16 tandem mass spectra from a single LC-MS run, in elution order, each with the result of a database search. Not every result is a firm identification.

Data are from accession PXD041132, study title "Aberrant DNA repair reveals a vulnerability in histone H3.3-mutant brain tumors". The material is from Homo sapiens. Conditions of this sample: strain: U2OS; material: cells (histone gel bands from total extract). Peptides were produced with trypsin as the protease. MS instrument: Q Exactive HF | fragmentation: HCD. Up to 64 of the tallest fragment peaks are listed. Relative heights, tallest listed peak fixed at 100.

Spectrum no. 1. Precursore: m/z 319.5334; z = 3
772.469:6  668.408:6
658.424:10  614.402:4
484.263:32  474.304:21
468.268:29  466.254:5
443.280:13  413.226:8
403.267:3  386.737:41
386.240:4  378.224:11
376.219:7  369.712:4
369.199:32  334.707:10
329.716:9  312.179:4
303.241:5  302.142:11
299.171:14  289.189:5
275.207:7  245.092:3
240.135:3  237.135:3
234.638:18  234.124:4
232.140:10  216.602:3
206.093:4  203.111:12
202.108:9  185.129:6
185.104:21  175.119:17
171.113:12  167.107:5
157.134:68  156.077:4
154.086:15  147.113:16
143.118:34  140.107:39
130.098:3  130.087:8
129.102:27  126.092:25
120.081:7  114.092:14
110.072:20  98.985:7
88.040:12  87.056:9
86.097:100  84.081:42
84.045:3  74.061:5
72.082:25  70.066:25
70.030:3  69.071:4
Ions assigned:
74.061,y1++
84.045,immonium Q-NH3
84.081,immonium K-NH3
86.097,immonium L/I
87.056,immonium N
129.102,y1-H2O
130.087,y1-NH3
147.113,y1
157.134,a2
185.129,b2
275.207,y2
299.171,b3
329.716,y5++
378.224,y6-NH3++
386.240,y3-NH3
386.737,y6++
403.267,y3
443.280,y7++
474.304,y4
658.424,y5
772.469,y6
ID: AINK(prop)AQKK (prob. 0.90)

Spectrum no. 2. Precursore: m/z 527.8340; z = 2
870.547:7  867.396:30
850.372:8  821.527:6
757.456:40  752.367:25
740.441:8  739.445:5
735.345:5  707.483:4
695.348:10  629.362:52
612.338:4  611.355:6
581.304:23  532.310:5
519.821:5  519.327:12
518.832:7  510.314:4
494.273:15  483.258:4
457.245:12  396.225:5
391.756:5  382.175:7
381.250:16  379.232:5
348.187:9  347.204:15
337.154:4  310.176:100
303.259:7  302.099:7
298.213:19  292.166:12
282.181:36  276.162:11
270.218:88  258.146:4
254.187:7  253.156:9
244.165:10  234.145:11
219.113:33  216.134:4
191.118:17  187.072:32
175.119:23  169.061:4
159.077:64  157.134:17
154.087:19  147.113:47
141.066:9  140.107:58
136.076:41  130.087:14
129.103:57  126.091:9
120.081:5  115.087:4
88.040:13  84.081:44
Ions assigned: none
ID: unknown

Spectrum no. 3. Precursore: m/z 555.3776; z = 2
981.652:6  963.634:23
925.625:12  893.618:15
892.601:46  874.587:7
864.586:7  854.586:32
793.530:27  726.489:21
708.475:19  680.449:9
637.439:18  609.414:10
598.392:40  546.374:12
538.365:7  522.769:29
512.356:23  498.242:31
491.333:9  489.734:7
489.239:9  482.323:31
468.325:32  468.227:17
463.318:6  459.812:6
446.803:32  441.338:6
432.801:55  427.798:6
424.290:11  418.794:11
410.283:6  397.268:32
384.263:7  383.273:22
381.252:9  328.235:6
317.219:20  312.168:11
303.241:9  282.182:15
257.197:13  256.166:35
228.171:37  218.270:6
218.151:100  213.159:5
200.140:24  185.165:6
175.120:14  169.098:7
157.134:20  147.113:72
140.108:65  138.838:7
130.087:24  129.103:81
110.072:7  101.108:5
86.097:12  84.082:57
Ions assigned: none
ID: no reliable match

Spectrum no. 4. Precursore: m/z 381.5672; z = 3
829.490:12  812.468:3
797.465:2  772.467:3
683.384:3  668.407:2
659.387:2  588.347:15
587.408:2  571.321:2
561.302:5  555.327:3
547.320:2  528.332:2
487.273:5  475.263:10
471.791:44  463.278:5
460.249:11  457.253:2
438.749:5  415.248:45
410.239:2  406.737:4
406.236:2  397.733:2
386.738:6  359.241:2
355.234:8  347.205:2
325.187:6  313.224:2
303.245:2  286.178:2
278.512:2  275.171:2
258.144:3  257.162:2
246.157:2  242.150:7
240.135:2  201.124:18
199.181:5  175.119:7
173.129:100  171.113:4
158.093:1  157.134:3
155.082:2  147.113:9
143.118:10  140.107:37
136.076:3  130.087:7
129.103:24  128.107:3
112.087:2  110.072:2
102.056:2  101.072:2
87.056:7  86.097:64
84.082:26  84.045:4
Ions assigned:
84.045,immonium Q-NH3
84.082,immonium K-NH3
86.097,immonium L/I
101.072,immonium Q
129.103,y1-H2O
130.087,y1-NH3
143.118,internal IG-CO
147.113,y1
171.113,internal IG
173.129,a2
201.124,b2
242.150,internal GK(prop)
257.162,y2-H2O
258.144,y2-NH3
275.171,y2
313.224,internal K(prop)K
355.234,internal IGK(prop)
386.738,y6++
406.737,y7-NH3++
415.248,y7++
460.249,y4
463.278,y8-NH3++
471.791,y8++
528.332,y9++
571.321,y5-NH3
588.347,y5
772.467,y6
812.468,y7-NH3
829.490,y7
ID: SLIGK(prop)KGQQK (prob. 0.90)

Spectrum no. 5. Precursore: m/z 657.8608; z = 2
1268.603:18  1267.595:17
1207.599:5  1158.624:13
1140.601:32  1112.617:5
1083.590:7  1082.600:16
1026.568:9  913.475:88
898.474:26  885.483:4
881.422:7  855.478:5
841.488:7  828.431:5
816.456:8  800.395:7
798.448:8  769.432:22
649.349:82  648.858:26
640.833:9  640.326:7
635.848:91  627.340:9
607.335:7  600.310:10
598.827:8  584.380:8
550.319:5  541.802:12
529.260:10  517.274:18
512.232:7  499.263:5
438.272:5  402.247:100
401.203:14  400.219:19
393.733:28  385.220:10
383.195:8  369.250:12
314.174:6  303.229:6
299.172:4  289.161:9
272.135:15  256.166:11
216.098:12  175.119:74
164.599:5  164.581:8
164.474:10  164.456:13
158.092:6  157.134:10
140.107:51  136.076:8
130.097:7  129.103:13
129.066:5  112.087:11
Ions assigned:
112.087,immonium R-NH3
158.092,y1-NH3
175.119,y1
216.098,b2
272.135,y2-NH3
289.161,y2
299.172,internal NK(prop)
314.174,internal K(prop)E
383.195,b3-NH3
385.220,y3-NH3
393.733,y6++
400.219,b3
402.247,y3
499.263,y4-H2O
512.232,b4-NH3
517.274,y4
529.260,b4
541.802,y8-NH3++
550.319,y8++
598.827,y9-NH3++
607.335,y9++
648.858,prec-H2O++
649.349,prec-NH3++
769.432,y6-NH3
798.448,b6
885.483,a7
898.474,y7-NH3
913.475,b7
1026.568,b8
1082.600,y8-NH3
1140.601,b9
ID: TNK(prop)EIRDINR (prob. 0.90)

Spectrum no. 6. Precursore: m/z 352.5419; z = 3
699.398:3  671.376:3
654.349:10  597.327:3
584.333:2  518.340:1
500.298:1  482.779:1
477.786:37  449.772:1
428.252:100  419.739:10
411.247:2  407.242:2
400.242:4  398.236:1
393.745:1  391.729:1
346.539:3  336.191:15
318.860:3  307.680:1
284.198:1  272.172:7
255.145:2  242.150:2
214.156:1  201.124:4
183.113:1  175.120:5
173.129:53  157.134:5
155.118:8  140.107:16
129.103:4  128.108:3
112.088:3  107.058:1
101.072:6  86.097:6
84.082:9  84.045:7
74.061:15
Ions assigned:
74.061,a1
112.088,immonium R-NH3
173.129,a2
175.120,y1
183.113,b2-H2O
201.124,b2
214.156,internal K(prop)G-CO
242.150,internal K(prop)G
255.145,y2-NH3
272.172,y2
284.198,internal VK(prop)
307.680,y4++
318.860,y7+++
336.191,y5++
346.539,prec-H2O+++
411.247,y3-NH3
419.739,y6-NH3++
428.252,y6++
477.786,y7++
584.333,internal K(prop)GWR
597.327,y4-NH3
654.349,y5-NH3
671.376,y5
ID: TVK(prop)GWRPR (prob. 0.90)

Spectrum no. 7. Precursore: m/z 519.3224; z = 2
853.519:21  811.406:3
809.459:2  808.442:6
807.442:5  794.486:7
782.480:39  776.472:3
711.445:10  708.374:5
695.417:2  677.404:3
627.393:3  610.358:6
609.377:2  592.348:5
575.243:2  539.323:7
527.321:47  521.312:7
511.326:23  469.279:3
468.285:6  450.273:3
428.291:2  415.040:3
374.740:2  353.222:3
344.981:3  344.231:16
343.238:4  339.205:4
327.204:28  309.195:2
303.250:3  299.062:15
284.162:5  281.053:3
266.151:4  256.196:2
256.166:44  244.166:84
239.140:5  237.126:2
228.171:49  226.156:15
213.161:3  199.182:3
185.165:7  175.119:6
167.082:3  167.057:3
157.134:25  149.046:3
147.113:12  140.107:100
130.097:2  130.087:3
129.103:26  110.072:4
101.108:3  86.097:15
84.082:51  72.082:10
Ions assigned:
72.082,immonium V
84.082,immonium K-NH3
101.108,immonium K
129.103,y1-H2O
130.087,y1-NH3
147.113,y1
157.134,a1
226.156,y2-H2O
228.171,a2
239.140,b2-NH3
244.166,y2
256.166,b2
266.151,internal PSV-H2O
284.162,internal PSV
309.195,b3-H2O
327.204,b3
339.205,b6-H2O++
343.238,y3
353.222,internal AK(prop)P
468.285,internal K(prop)PSV
511.326,b4
527.321,y5
677.404,b6-H2O
695.417,b6
711.445,y6
776.472,b7-H2O
782.480,y7
794.486,b7
853.519,y8
ID: K(prop)AAK(prop)PSVPK (prob. 0.90)

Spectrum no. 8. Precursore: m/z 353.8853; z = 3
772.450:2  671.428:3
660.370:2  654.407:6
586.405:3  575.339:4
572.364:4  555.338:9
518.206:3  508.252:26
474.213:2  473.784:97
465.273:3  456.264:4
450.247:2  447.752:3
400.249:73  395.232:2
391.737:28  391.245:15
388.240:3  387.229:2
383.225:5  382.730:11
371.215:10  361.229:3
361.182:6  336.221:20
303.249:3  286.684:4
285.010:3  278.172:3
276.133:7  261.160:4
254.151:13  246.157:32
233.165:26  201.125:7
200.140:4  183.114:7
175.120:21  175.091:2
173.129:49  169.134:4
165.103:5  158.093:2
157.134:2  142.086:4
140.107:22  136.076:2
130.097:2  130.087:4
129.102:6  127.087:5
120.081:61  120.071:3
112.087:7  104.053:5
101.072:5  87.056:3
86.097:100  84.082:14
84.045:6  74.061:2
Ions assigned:
84.045,immonium Q-NH3
86.097,immonium L/I
101.072,immonium Q
112.087,immonium R-NH3
120.081,immonium F
158.093,y1-NH3
175.120,y1
233.165,a2
261.160,b2
276.133,internal FQ
278.172,y4-NH3++
286.684,y4++
336.221,y5++
361.229,a3
388.240,y3
391.737,y6-NH3++
400.249,y6++
465.273,y7-NH3++
473.784,y7++
555.338,y4-NH3
572.364,y4
654.407,b5-H2O
671.428,y5
ID: LFQVK(prop)GRR (prob. 0.85)

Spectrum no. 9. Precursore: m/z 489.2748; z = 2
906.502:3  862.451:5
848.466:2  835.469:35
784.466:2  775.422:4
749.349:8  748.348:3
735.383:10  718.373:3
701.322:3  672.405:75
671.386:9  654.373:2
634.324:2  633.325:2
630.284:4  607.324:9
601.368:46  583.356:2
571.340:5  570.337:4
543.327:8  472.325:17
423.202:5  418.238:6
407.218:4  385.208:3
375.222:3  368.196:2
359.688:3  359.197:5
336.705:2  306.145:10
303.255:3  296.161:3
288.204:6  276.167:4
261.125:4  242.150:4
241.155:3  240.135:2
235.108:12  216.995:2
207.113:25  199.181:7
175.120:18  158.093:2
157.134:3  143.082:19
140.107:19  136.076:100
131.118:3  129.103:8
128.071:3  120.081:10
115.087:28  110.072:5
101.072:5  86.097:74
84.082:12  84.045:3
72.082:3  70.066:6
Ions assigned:
84.045,immonium E-H2O
86.097,immonium L/I
115.087,a2
136.076,immonium Y
143.082,b2
158.093,y1-NH3
175.120,y1
207.113,internal AY-CO
235.108,internal AY
288.204,y2
306.145,b3
336.705,y5++
385.208,internal AEK(prop)
418.238,y6++
472.325,y3
583.356,y4-H2O
601.368,y4
672.405,y5
835.469,y6
906.502,y7
ID: AAYAEK(prop)LR (prob. 0.90)

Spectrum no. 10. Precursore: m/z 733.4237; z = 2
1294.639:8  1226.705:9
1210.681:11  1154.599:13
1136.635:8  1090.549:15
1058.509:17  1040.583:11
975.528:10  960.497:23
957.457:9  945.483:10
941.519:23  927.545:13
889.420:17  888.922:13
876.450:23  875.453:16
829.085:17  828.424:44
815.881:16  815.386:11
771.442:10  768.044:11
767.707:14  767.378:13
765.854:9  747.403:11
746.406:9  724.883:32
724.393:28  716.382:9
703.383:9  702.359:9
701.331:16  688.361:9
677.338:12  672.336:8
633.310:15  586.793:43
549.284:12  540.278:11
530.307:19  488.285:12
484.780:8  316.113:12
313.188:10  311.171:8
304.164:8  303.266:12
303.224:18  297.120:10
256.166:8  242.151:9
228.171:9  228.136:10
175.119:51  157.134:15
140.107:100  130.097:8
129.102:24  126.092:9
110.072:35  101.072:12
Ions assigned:
157.134,a1
175.119,y1
228.171,a2
256.166,b2
313.188,b3
828.424,y7
1040.583,y9
1136.635,y10-NH3
1210.681,y11
ID: K(prop)AGLVIPPEKSDR (prob. 0.85)

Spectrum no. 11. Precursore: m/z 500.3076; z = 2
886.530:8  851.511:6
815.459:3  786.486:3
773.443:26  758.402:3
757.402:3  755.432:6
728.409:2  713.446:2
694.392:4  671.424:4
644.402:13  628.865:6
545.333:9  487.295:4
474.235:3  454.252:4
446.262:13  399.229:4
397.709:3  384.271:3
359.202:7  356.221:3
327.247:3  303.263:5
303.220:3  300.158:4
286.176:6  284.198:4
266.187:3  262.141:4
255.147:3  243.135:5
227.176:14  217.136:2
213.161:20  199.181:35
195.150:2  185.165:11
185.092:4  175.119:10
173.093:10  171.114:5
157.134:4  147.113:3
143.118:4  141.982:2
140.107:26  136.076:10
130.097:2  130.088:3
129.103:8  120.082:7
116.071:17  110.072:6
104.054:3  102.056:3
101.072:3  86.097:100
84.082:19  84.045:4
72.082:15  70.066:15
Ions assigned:
72.082,immonium V
84.045,immonium E-H2O
84.082,immonium K-NH3
86.097,immonium L/I
102.056,immonium E
129.103,y1-H2O
130.088,y1-NH3
147.113,y1
199.181,a2
227.176,b2
243.135,internal LE
262.141,y2
284.198,internal VK(prop)
300.158,internal K(prop)D
356.221,b3
446.262,y3
545.333,y4
644.402,y5
755.432,y6-H2O
773.443,y6
886.530,y7
ID: ILEVVK(prop)DK (prob. 0.90)

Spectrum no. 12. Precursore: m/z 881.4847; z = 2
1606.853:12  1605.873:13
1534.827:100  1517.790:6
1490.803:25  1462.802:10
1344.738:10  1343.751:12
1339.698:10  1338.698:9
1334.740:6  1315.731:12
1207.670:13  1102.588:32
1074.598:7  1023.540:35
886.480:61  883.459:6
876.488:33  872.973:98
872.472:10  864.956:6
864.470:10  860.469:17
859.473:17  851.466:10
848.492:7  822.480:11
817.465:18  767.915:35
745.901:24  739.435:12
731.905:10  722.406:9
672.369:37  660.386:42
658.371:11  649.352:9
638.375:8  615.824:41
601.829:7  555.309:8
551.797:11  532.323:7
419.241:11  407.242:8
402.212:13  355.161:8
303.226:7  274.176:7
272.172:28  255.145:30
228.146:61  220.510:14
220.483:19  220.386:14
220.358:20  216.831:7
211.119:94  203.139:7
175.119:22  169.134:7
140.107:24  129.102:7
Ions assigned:
175.119,y1
211.119,b2-NH3
228.146,b2
255.145,y2-NH3
272.172,y2
355.161,internal PEQ
402.212,y3-NH3
407.242,b4-NH3
419.241,y3
532.323,y4
551.797,b9++
555.309,b5
615.824,b10++
649.352,internal PVMK(prop)H
660.386,y5
672.369,b11++
722.406,b6-NH3
739.435,b6
745.901,b12++
767.915,y12++
848.492,a7
859.473,b7-NH3
860.469,b7-NH3 isotope
872.472,prec-H2O++
872.973,prec-NH3++
876.488,b7
886.480,y7
1023.540,y8
1074.598,a9
1102.588,b9
1207.670,y9
1338.698,y10
1339.698,y10 isotope
1462.802,a12
1490.803,b12
1517.790,y12-NH3
1534.827,y12
ID: ARPVMK(prop)HPEQIFPR (prob. 0.90)

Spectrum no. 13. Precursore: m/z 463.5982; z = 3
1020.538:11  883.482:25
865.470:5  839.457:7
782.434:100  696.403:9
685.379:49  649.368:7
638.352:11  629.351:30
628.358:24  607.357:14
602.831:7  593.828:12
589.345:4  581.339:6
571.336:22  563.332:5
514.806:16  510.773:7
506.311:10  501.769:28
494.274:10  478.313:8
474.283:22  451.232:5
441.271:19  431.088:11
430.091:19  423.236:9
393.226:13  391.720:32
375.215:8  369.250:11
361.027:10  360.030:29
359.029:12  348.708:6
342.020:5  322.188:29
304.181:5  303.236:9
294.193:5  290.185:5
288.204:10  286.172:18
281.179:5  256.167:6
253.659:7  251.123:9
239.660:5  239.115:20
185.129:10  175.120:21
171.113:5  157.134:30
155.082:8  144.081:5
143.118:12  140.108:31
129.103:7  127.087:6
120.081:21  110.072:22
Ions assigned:
110.072,immonium H
127.087,internal PG-CO
155.082,internal PG
157.134,a2
175.120,y1
185.129,b2
239.115,internal HT
253.659,b4++
256.167,internal AK(prop)
286.172,y4++
288.204,y2
294.193,internal K(prop)H-CO
304.181,b5++
322.188,internal K(prop)H
369.250,b3
391.720,y7++
393.226,internal AK(prop)H
423.236,internal K(prop)HT
474.283,y3
478.313,a4
494.274,internal AK(prop)HT
501.769,y9-H2O++
506.311,b4
510.773,y9++
571.336,y4
589.345,b5-H2O
593.828,y10-H2O++
602.831,y10++
607.357,b5
628.358,y5
629.351,y11-H2O++
638.352,y11++
685.379,y6
782.434,y7
865.470,y8-H2O
883.482,y8
1020.538,y9
ID: LAK(prop)HTPGGPWIR (prob. 0.90)

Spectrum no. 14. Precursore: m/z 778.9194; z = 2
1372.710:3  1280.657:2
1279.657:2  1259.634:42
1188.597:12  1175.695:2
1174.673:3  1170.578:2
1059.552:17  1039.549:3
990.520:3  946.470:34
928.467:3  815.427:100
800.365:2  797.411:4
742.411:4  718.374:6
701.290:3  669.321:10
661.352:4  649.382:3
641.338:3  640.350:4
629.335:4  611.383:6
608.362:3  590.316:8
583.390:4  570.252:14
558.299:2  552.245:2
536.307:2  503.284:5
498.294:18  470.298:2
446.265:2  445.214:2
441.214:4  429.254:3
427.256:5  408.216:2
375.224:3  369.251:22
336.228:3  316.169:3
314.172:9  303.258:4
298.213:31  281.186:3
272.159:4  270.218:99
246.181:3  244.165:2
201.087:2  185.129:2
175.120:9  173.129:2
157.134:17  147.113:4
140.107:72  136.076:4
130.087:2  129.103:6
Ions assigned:
129.103,y1-H2O
130.087,y1-NH3
147.113,y1
157.134,a1
185.129,internal IA
201.087,internal AE
246.181,y2
270.218,a2
281.186,b2-NH3
298.213,b2
314.172,internal IAE
369.251,b3
375.224,y3
408.216,y9++
427.256,internal IAEL
441.214,internal PGASGA
445.214,internal AELM
446.265,y4
470.298,a4
498.294,b4
503.284,y5
590.316,y6
611.383,b5
661.352,y7
718.374,y8
742.411,b6
797.411,y9-H2O
815.427,y9
946.470,y10
1059.552,y11
1170.578,y12-H2O
1188.597,y12
1259.634,y13
1372.710,y14
ID: K(prop)IAELMPGASGAEVK (prob. 0.90)

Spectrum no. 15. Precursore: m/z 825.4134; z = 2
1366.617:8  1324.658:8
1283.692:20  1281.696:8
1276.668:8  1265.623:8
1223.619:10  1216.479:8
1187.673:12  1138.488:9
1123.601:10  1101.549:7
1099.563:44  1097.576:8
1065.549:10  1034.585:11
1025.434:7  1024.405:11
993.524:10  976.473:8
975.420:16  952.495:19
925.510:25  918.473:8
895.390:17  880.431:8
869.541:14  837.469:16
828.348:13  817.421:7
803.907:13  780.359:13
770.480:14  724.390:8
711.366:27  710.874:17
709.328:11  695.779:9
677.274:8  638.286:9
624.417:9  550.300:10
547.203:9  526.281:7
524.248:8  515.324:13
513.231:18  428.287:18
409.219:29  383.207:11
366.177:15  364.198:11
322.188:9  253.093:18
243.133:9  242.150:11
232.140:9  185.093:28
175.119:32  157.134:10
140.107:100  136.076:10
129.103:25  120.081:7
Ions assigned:
120.081,immonium F
175.119,y1
232.140,y2
711.366,y12++
918.473,y7
1065.549,y8
1223.619,y10
1324.658,y11
ID: LDPTGTFEK(prop)EMIGR (prob. 0.35)

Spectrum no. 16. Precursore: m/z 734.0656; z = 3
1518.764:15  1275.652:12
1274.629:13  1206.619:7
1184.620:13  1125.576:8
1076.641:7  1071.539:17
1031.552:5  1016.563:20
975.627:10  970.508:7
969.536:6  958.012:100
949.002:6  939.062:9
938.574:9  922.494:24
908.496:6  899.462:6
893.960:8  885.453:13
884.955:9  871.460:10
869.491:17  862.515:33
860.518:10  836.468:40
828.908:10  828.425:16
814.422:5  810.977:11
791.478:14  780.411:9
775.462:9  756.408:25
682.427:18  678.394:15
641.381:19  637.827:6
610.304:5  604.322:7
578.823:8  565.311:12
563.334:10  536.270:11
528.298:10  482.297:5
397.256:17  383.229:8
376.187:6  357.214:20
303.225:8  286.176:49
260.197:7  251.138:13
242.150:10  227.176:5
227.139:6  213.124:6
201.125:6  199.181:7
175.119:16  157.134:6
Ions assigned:
260.197,y2
286.176,b2
357.214,b3
376.187,internal FLD
397.256,y3
528.298,y4
536.270,b10++
641.381,y5
756.408,y6
780.411,b14++
836.468,y14++
869.491,y7
893.960,b16-NH3++
922.494,y16++
949.002,y17-H2O++
958.012,y17++
1016.563,y8
1071.539,b10
1184.620,b11
ID: TK(prop)AGDLRDTGIFLDLMHLK (prob. 0.90)